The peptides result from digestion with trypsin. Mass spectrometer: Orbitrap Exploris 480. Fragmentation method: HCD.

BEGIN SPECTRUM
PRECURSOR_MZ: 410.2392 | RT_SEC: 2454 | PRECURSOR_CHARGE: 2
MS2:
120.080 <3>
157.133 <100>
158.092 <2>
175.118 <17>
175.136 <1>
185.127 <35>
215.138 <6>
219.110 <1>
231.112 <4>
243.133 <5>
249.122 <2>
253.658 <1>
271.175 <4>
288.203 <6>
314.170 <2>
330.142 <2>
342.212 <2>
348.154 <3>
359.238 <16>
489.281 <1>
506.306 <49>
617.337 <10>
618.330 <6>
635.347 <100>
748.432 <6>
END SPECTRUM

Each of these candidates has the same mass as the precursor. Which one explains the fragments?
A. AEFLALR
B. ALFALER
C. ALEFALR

Chosen: C (ALEFALR). Series b and y, matched ions: 5 for A, 4 for B and 9 for C.

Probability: 99%
What each peak is: 120.080 [imm. F], 157.133 [a2], 158.092 [y1-NH3], 175.118 [y1], 185.127 [b2], 215.138 [LE-CO internal], 219.110 [FA internal], 243.133 [LE internal], 253.658 [y4++], 271.175 [y2-NH3], 288.203 [y2], 314.170 [b3], 330.142 [EFA-H2O internal], 342.212 [y3-NH3], 348.154 [EFA internal], 359.238 [y3], 489.281 [y4-NH3], 506.306 [y4], 617.337 [y5-H2O], 635.347 [y5], 748.432 [y6]